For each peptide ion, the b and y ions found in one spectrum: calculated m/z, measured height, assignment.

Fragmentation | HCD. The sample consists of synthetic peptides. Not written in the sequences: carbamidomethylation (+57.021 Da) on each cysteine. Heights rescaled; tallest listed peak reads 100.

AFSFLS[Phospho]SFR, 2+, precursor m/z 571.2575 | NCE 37
175.12	83	y1
219.11	100	b2
306.14	33	b3
322.19	53	y2
576.22	22	y4
689.30	22	y5
923.40	19	y7

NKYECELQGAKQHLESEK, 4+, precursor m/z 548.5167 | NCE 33
136.07	38	imm. Y
147.11	29	y1
276.16	6	y2
363.19	24	y3
406.21	10	b3
412.67	10	b6²⁺
456.58	5	y12³⁺
492.23	33	y4
499.77	12	y8²⁺
535.25	25	b4
552.94	6	y14³⁺
563.80	100	y10²⁺
605.31	26	y5
627.83	42	y11²⁺
650.31	11	y16³⁺
684.37	35	y12²⁺
693.01	14	y17³⁺
695.28	21	b5
742.37	23	y6
748.89	12	y13²⁺
824.32	64	b6
828.90	12	y14²⁺
870.43	19	y7
893.43	11	y15²⁺
937.41	16	b7
1126.59	8	y10

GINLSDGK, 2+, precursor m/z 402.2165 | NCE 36
147.11	29	y1
171.11	25	b2
204.13	100	y2
285.16	9	b3
319.16	39	y3
406.19	68	y4
519.28	19	y5
633.32	23	y6